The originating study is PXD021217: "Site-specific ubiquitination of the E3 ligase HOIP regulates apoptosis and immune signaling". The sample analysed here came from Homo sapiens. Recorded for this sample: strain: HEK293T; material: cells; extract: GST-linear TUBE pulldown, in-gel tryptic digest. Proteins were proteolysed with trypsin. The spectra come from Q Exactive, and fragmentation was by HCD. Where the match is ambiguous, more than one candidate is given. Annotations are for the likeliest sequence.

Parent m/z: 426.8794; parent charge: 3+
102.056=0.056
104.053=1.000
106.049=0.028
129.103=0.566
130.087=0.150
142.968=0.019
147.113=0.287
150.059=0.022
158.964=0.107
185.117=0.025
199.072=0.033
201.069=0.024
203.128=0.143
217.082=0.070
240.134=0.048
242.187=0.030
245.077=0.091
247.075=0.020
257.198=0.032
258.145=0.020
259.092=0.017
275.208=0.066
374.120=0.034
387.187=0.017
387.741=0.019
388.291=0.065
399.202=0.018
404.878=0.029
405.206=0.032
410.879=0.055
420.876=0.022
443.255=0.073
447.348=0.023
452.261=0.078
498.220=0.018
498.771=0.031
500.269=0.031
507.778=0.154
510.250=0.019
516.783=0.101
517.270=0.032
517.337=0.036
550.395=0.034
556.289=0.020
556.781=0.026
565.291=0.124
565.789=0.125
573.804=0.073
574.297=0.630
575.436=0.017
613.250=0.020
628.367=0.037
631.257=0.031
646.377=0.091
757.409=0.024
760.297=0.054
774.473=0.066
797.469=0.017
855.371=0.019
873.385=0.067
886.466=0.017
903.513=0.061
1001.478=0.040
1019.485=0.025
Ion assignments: 102.056 imm E | 104.053 imm M | 129.103 y1-H2O | 130.087 y1-NH3 | 147.113 y1 | 217.082 N(deam)E-CO internal | 240.134 EK-H2O internal | 242.187 LK internal | 245.077 N(deam)E internal | 247.075 b2 | 257.198 y2-H2O | 258.145 EK internal | 259.092 EE internal | 275.208 y2 | 374.120 N(deam)EE internal | 387.187 EEK internal | 387.741 y6(2+) | 388.291 y3 | 420.876 precursor-H2O(3+) | 443.255 y7-H2O(2+) | 452.261 y7(2+) | 500.269 KEEL internal | 507.778 y8-H2O(2+) | 516.783 y8(2+) | 517.337 y4 | 565.291 y9-H2O(2+) | 565.789 y9-NH3(2+) | 574.297 y9(2+) | 628.367 y5-H2O | 646.377 y5 | 774.473 y6 | 903.513 y7
Candidate: MN(deam)EEKEELKK
Match probability: 99%
Modifications: deamidation on N2 | Chemical formula: C53H91N13O21S | Monoisotopic mass: 1277.6173 Da | Mass error: -0.7 ppm | Share of listed intensity explained: 79% | Precursor neutral mass: 1277.616 Da | Stretches of unproven order: none